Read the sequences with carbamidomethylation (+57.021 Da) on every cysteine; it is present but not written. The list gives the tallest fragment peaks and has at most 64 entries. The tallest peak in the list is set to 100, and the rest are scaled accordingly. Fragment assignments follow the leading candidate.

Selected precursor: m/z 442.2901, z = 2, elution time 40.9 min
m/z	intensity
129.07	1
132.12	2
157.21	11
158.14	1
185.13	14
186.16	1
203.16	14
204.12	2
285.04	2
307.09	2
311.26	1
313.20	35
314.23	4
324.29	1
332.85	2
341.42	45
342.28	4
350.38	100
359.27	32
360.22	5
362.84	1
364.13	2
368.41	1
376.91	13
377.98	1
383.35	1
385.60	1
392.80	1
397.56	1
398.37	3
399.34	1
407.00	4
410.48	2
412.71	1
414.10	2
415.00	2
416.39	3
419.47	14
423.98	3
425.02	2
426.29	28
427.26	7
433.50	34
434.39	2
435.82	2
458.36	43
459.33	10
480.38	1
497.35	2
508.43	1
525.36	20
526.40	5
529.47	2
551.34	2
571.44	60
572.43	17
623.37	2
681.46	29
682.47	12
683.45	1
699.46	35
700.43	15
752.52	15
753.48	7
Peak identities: 132.12 (y(1) +L), 203.16 (y(2) +A), 359.27 (y(3) +R), 458.36 (y(4) +V), 571.44 (y(5) +L), 699.46 (y(6) +Q), 350.38 (y(6)++), 407.00 (y(7)++ +L), 185.13 (b(2) +AL), 313.20 (b(3) +Q), 426.29 (b(4) +L), 525.36 (b(5) +V), 681.46 (b(6) +R), 341.42 (b(6)++), 752.52 (b(7) +A), 376.91 (b(7)++), 157.21 (a(2)), 497.35 (a(5)), 433.50 (parent-H2O++), 360.22 (y(3) isotope), 427.26 (b(4) isotope), 459.33 (y(4) isotope), 526.40 (b(5) isotope), 572.43 (y(5) isotope), 700.43 (y(6) isotope), 753.48 (b(7) isotope)
Top candidate: ALQLVRAL
Probability: 99%
Modifications: none; Formula: C40H74N12O10; Calculated mass: 882.5651 Da; Mass error: +0.6 ppm; Explained intensity: 87%; Backbone bonds with an ion: 7 of 7; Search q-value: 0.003; Observed mass: 882.566 Da; Order taken from the database: none

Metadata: Sample conditions: run type: standard; material: synthetic tryptic peptide pool. These are CID spectra acquired on Orbitrap Fusion ETD. Fragments were measured at unit resolution, so match them within 0.5 m/z. Origin: chemical peptide synthesis.